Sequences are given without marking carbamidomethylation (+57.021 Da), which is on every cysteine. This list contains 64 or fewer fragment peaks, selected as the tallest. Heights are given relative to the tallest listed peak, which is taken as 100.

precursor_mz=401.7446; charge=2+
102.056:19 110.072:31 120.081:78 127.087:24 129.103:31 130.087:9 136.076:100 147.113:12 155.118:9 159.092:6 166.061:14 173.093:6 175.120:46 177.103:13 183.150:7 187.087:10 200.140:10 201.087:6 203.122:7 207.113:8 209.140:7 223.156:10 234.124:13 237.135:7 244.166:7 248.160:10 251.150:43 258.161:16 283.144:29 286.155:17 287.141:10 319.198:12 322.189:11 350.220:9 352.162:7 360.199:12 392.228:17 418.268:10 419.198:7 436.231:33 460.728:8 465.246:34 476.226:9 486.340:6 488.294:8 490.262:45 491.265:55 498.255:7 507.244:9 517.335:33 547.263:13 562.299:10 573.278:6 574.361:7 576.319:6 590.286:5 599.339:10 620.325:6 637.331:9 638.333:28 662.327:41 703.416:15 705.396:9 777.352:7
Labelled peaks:
129.10	y_1-18
130.09	y_1-17
147.11	y_1
159.09	imm(W)
248.16	y_2
258.16	a_2
286.16	b_2
319.20	y_3
418.27	y_4
517.34	y_5
703.42	y_6
Assignment: VWVVATK
Est. probability: 90%
Modifications: none
Elemental formula: C39H63N9O9
Theoretical neutral mass: 801.4749 Da
Mass error: -0.3 ppm
Intensity explained: 15%
Cleavages seen: 6 of 6
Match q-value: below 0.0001
Protein match: Platelet-activating factor acetylhydrolase IB subunit beta (Pafah1b1, P63005)
Protein positions: 260-266
Order not shown by the fragments: none

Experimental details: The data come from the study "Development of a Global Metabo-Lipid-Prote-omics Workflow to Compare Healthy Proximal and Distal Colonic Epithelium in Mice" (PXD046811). The origin of the sample is Mus musculus. Sample conditions: genotype: wild type; health: healthy. The digestion used trypsin. Spectra from Q Exactive HF-X, fragmentation method HCD.